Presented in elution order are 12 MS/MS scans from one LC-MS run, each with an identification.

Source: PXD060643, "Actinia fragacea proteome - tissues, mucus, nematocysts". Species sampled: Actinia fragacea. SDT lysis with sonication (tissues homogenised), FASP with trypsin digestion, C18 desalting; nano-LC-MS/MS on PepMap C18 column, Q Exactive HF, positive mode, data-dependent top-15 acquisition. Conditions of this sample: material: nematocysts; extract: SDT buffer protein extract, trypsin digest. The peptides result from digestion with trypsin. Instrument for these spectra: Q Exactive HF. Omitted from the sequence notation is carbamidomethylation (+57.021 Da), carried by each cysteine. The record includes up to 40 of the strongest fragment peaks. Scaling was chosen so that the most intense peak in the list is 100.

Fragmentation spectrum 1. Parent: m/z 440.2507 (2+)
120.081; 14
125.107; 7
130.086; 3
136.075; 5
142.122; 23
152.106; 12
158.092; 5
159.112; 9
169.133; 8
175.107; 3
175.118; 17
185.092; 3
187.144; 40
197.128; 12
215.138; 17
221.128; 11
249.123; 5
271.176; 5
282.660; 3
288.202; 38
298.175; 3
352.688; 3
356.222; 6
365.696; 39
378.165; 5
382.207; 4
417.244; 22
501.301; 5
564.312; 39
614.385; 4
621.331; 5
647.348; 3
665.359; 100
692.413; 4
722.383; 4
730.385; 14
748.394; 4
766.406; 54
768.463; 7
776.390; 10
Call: LTTFELR
Reliability: confident, 99%
Fragment matches:
immonium F 120.081
y1-NH3 158.092
y1 175.118
a2 187.144
b2-H2O 197.128
b2 215.138
TF-CO internal 221.128
TF internal 249.123
y2-NH3 271.176
y4²⁺ 282.660
y2 288.202
b3-H2O 298.175
TFE internal 378.165
y3 417.244
y4 564.312
y5-H2O 647.348
y5 665.359
y6-H2O 748.394
y6 766.406

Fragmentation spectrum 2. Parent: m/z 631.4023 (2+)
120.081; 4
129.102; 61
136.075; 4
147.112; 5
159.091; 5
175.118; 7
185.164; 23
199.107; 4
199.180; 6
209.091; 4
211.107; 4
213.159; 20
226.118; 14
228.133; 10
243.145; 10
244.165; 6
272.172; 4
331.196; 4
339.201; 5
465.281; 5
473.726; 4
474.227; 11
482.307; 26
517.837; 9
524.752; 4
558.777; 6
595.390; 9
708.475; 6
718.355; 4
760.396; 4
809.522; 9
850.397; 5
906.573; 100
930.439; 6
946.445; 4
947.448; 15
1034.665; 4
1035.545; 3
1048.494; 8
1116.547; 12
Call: LNKPTLLPPIR
Reliability: confident, 99%
Fragment matches:
y1 175.118
PT internal 199.107
b2-NH3 211.107
b2 228.133
NK internal 243.145
b3-NH3 339.201
y4-NH3 465.281
y4 482.307
y9²⁺ 517.837
y5 595.390
y6 708.475
y7 809.522
y8 906.573
y9 1034.665

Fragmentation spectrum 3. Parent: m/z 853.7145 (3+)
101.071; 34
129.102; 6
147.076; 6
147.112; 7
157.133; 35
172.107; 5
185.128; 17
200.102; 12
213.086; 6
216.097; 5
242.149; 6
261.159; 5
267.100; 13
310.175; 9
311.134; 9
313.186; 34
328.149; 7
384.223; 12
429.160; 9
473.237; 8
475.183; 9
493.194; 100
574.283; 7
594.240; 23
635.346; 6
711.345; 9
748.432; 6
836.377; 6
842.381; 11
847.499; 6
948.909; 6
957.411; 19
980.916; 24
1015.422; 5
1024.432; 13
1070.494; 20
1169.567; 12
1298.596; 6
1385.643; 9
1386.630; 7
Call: AIQAQSPDTDM[+15.9949]SEVIDMHTYYK
Reliability: confident, 99%
Fragment matches:
immonium Q 101.071
y1-H2O 129.102
y2-NH3²⁺ 147.076
y1 147.112
a2 157.133
QA-CO internal 172.107
b2 185.128
QA internal 200.102
PD internal 213.086
QS internal 216.097
IQ internal 242.149
y2 310.175
b3 313.186
b4 384.223
PDTD internal 429.160
y3 473.237
y4 574.283
y5 711.345
y6 842.381
y7 957.411
y16²⁺ 980.916
y17-H2O²⁺ 1015.422
y17²⁺ 1024.432
y8 1070.494
y9 1169.567
y10 1298.596
y11 1385.643

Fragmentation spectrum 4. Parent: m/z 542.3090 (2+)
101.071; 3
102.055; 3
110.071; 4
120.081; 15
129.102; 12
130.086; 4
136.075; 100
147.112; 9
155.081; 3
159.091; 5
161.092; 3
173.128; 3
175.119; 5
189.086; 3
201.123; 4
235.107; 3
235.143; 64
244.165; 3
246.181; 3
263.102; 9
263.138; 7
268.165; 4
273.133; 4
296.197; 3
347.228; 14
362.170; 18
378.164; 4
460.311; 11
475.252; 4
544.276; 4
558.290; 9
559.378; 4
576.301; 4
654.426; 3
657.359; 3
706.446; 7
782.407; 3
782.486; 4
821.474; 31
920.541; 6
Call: YVDFVITVK
Reliability: confident, 99%
Fragment matches:
immonium F 120.081
y1-H2O 129.102
y1-NH3 130.086
immonium Y 136.075
y1 147.112
TV-CO internal 173.128
TV internal 201.123
DF-CO internal 235.107
a2 235.143
y2 246.181
DF internal 263.102
b2 263.138
y3 347.228
VDF internal 362.170
b3 378.164
y4 460.311
DFVI internal 475.252
y5 559.378
y6 706.446
y7 821.474
y8 920.541

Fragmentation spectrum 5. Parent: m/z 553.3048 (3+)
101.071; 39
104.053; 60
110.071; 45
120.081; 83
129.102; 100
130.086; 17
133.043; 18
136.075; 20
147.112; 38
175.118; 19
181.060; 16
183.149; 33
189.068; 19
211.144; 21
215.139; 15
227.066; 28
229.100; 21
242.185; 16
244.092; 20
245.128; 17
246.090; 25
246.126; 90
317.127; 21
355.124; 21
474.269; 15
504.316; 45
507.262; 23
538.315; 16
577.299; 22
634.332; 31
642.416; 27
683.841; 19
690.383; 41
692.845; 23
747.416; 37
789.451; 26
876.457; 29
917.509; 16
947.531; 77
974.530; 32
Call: EDQPLKPGAAFPFIK
Reliability: probable, 90%
Fragment matches:
immonium Q 101.071
immonium F 120.081
y1-H2O 129.102
y1-NH3 130.086
y1 147.112
b2-H2O 227.066
y2-H2O 242.185
b3-H2O 355.124
y9²⁺ 474.269
y4 504.316
y10²⁺ 538.315
y9 947.531

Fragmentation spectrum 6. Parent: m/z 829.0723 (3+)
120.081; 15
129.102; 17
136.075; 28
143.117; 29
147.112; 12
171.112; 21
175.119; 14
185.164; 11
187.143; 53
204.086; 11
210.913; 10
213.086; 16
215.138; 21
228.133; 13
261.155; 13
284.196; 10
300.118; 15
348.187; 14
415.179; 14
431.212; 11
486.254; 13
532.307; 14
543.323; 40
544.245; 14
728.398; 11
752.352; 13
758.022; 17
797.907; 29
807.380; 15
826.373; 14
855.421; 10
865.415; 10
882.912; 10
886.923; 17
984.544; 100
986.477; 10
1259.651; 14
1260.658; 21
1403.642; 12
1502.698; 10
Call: GLEDVEIVQVECGGMHTVALSNK
Reliability: probable, 90%
Fragment matches:
y1-H2O 129.102
a2 143.117
y1 147.112
b2 171.112
y2 261.155
VAL internal 284.196
y3 348.187
b4 415.179
y5 532.307
y15-NH3²⁺ 807.380
y16²⁺ 865.415
y18²⁺ 986.477
y13 1403.642
y14 1502.698

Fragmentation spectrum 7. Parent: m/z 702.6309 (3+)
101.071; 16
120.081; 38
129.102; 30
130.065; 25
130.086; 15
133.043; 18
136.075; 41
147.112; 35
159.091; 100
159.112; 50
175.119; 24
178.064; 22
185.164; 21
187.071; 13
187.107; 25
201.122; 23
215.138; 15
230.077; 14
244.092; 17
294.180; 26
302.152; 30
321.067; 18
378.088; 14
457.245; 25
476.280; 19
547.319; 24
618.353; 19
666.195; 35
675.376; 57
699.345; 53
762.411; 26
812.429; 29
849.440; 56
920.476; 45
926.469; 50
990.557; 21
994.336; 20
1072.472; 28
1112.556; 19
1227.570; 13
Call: CCGSSNVNDWNINQYFK
Reliability: confident, 99%
Fragment matches:
immonium Q 101.071
immonium F 120.081
y1-H2O 129.102
y1-NH3 130.086
a1 133.043
immonium Y 136.075
y1 147.112
immonium W 159.091
ND internal 230.077
y2 294.180
b2 321.067
b3 378.088
y3 457.245
b6 666.195
y5 699.345
y6 812.429
y7 926.469
b9 994.336
y8 1112.556
y9 1227.570

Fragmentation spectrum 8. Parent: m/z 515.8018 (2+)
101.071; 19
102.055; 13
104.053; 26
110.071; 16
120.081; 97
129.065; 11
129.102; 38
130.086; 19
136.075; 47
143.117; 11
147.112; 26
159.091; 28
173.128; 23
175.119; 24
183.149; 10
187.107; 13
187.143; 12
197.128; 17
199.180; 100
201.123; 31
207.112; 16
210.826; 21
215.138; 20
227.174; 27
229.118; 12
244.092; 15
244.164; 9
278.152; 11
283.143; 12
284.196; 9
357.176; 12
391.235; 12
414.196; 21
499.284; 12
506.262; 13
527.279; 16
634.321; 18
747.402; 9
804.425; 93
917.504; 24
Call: ILGIQDLMK
Reliability: confident, 99%
Fragment matches:
immonium Q 101.071
immonium M 104.053
y1-H2O 129.102
y1-NH3 130.086
y1 147.112
a2 199.180
DL-CO internal 201.123
b2 227.174
DL internal 229.118
QD internal 244.092
y2 278.152
b3 284.196
IQD internal 357.176
y3 391.235
GIQD internal 414.196
y4 506.262
y5 634.321
y6 747.402
y7 804.425
y8 917.504

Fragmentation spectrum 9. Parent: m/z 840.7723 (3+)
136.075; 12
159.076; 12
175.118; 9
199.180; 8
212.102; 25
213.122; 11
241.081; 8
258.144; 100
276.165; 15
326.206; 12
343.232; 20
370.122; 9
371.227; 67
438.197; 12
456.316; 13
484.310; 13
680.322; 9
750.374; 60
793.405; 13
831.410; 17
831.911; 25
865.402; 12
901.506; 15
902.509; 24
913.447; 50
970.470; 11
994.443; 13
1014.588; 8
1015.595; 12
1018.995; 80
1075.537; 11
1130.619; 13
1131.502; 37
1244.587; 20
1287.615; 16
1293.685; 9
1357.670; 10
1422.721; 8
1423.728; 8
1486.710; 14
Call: TGVLIPNPEIELLHEDPTFETR
Reliability: confident, 99%
Fragment matches:
b2 159.076
y1 175.118
PN internal 212.102
b3 258.144
y2 276.165
a4 343.232
b4 371.227
PNPE internal 438.197
a5 456.316
b5 484.310
PNPEIE internal 680.322
y6 750.374
y7 865.402
y15²⁺ 913.447
y16²⁺ 970.470
y8 994.443
y17²⁺ 1018.995
y18²⁺ 1075.537
y9 1131.502
y10 1244.587
y11 1357.670
y12 1486.710

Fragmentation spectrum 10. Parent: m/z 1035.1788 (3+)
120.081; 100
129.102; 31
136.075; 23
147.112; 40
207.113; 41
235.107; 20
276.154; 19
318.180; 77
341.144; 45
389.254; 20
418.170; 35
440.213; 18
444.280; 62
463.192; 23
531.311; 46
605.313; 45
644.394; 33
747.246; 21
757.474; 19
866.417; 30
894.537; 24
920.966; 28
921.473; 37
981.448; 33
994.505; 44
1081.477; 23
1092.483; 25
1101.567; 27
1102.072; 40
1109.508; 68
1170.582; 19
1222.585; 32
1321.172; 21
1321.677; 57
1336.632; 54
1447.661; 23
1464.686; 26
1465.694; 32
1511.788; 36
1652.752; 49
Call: SFGGNPDQVTLFGNSAGGSSTDLHILSPLSK
Reliability: probable, 90%
Fragment matches:
immonium F 120.081
y1-H2O 129.102
y1 147.112
a2 207.113
b2 235.107
LFG internal 318.180
PDQ internal 341.144
PDQV internal 440.213
y4 444.280
b5 463.192
y5 531.311
y6 644.394
y7 757.474
y8 894.537
y19²⁺ 920.966
y19²⁺ iso1 921.473
y20²⁺ 994.505
y22²⁺ 1101.567
y22²⁺ iso1 1102.072
y26²⁺ 1321.172
y26²⁺ iso1 1321.677
y15 1511.788

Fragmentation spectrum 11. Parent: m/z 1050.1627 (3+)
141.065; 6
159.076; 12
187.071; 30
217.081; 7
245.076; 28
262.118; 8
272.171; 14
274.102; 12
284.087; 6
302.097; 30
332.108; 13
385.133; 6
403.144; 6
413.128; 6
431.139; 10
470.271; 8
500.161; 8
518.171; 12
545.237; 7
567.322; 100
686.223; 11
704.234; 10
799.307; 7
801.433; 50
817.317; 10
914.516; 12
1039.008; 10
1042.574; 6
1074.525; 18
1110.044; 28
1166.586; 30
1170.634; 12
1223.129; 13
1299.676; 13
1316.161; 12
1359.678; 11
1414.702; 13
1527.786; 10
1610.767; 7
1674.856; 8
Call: GEDESGEILAACELFLDEGAQLPHPPTPR
Reliability: probable, 90%
Fragment matches:
a2 159.076
b2 187.071
ES internal 217.081
ED internal 245.076
y2 272.171
a3 274.102
b3-H2O 284.087
b3 302.097
DES internal 332.108
a4 403.144
b4-H2O 413.128
b4 431.139
y4 470.271
b5-H2O 500.161
b5 518.171
y5 567.322
b7-H2O 686.223
b7 704.234
b8-H2O 799.307
y7 801.433
b8 817.317
y8 914.516
y18²⁺ 1039.008
y9 1042.574
y19²⁺ 1074.525
y20²⁺ 1110.044
y21²⁺ 1166.586
y11 1170.634
y22²⁺ 1223.129
y12 1299.676
y24²⁺ 1316.161
y25²⁺ 1359.678
y13 1414.702
y14 1527.786
y15 1674.856

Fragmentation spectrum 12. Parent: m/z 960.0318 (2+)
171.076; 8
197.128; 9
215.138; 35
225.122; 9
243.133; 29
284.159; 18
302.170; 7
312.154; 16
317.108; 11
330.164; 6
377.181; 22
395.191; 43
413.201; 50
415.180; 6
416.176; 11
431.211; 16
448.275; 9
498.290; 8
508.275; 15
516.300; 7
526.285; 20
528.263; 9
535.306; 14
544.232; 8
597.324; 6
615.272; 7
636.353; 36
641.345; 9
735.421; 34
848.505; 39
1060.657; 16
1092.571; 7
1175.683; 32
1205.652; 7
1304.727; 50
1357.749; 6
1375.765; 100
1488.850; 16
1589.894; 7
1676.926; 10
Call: ELSTIAEDVIIVTSSLTK
Reliability: confident, 99%
Fragment matches:
a2 215.138
b2-H2O 225.122
b2 243.133
a3 302.170
b3-H2O 312.154
b3 330.164
b4-H2O 413.201
AEDV internal 415.180
b4 431.211
y4 448.275
b5-H2O 526.285
y5 535.306
b6-H2O 597.324
y6 636.353
y7 735.421
y8 848.505
y10 1060.657
y11 1175.683
y12 1304.727
y13-H2O 1357.749
y13 1375.765
y14 1488.850
y15 1589.894
y16 1676.926